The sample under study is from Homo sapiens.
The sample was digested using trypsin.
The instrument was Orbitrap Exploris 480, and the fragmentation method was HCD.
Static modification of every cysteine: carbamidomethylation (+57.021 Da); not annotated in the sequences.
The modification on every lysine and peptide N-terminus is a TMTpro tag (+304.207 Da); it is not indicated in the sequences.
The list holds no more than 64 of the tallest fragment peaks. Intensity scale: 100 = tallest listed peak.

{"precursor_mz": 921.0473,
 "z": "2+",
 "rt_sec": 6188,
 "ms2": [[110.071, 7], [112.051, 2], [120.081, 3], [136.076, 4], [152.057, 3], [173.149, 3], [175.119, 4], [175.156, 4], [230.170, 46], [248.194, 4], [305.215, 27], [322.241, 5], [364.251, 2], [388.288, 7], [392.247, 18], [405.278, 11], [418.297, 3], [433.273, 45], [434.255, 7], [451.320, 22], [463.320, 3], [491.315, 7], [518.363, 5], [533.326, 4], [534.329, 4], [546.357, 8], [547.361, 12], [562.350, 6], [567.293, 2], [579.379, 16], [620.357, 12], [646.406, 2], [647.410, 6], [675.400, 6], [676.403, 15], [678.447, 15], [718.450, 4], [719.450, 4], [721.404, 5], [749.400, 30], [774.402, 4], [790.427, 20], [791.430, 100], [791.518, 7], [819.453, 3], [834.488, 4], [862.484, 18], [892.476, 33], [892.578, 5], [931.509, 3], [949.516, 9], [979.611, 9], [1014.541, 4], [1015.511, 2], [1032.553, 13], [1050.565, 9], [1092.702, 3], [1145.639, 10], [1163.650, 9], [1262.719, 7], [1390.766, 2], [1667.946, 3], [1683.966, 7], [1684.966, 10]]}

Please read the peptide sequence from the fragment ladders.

Precursor record: m/z 921.0473 | charge 2+ | neutral mass 1840.080 Da.

y ladder, read from the C-terminal end, beginning with water plus a proton (19.018):
y1 451.320: +432.302 = K(+304.21)
y2 579.379: +128.059 = Q
y3 678.447: +99.068 = V
y5 892.578: +214.131 = perhaps L/I + T (order unknown)
y6 979.611: +87.033 = S
y7 1092.702: +113.091 = L/I
MH+ - last y ion: 748.39 = a stretch that the mass alone does not identify

b series, read from the N-terminus, starting from a proton (1.007):
b1 392.247: +391.240 = S with the terminal +304.21
b2 491.315: +99.068 = V
b3 620.357: +129.042 = E
b4 749.400: +129.043 = E
b5 862.484: +113.084 = L/I
b6 949.516: +87.032 = S
b7 1050.565: +101.049 = T
b8 1163.650: +113.085 = L/I
b9 1262.719: +99.069 = V
b10 1390.766: +128.047 = Q
Spacing between the final b ion and MH+ minus water: 432.31 = K(+304.21)

The matched peptide is SVEEISTLVQK, calculated mass 1840.080 Da. These steps cannot tell L from I.

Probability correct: 99%
Fragment matches: 305.215 tag ion, 364.251 a1, 392.247 b1, 451.320 y1, 463.320 a2, 491.315 b2, 562.350 y2-NH3, 579.379 y2, 620.357 b3, 678.447 y3, 721.404 a4, 749.400 b4, 834.488 a5, 862.484 b5, 892.578 y5, 931.509 b6-H2O, 949.516 b6, 979.611 y6, 1032.553 b7-H2O, 1050.565 b7, 1092.702 y7, 1145.639 b8-H2O, 1163.650 b8, 1262.719 b9, 1390.766 b10